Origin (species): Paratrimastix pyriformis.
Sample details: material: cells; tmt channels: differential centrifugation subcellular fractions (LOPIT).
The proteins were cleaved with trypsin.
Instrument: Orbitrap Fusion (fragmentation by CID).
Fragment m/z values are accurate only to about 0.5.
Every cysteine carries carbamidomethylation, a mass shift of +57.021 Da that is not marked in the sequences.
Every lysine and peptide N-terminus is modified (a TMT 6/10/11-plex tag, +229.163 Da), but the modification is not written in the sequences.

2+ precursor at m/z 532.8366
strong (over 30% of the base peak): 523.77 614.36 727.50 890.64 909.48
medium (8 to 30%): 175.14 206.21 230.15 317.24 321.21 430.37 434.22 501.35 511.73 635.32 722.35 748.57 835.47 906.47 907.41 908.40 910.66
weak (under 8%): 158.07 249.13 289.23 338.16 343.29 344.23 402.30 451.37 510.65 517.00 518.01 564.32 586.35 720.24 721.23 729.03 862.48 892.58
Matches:
- SLALLYR	0.99
Monoisotopic mass: 1063.6593 Da
Intensity explained: 62%
Backbone bonds with an ion: 6 of 6
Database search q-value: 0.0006
Fragment matches:
175.14 → y(1)
338.16 → y(2)
451.37 → y(3)
564.32 → y(4)
635.32 → y(5)
748.57 → y(6)
317.24 → b(1)
430.37 → b(2)
501.35 → b(3)
614.36 → b(4)
727.50 → b(5)
890.64 → b(6)
158.07 → y(1)-NH3
321.21 → y(2)-NH3
434.22 → y(3)-NH3
289.23 → a(1)
402.30 → a(2)
586.35 → a(4)
523.77 → precursor-H2O++